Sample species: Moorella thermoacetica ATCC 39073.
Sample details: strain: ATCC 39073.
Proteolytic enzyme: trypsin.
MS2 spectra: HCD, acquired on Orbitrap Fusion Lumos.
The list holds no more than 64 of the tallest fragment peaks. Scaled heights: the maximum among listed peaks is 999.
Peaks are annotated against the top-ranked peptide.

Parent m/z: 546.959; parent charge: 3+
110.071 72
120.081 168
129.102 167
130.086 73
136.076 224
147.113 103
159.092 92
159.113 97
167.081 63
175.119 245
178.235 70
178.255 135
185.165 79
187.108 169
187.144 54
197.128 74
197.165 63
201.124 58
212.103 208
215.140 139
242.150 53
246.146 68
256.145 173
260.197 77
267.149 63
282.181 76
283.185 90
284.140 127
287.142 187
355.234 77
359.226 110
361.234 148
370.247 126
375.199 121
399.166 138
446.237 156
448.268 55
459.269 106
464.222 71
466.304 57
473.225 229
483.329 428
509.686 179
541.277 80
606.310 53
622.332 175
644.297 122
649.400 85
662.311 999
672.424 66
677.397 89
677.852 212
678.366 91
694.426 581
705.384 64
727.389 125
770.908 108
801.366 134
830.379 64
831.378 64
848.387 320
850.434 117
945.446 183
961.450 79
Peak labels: y1 +R at 175.119 | y3 +AE at 375.199 | y4 +A at 446.237 | y6 +DT at 662.311 | y7 +W at 848.387 | y8 +P at 945.446 | y8²⁺ at 473.225 | b3 +KQL at 370.247 | b4 +L at 483.329 | b6 +PN at 694.426 | y6-H2O at 644.297 | y7-H2O at 830.379 | y8-H2O²⁺ at 464.222 | b4-NH3 at 466.304 | b5-NH3²⁺ at 282.181 | b6-NH3 at 677.397 | PN internal at 212.103 | QL internal at 242.150 | PW-CO internal at 256.145 | PW internal at 284.140 | QLL internal at 355.234 | PWD internal at 399.166 | imm(W) at 159.092 | y7-H2O M+1 at 831.378
Call: KQLLPNPWDTAAER
Posterior probability: 0.99
Mods: none
Formula: C73H115N21O22
Calculated monoisotopic mass: 1637.8526 Da
Matched intensity: 53%
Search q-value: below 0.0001
Measured neutral mass: 1637.855 Da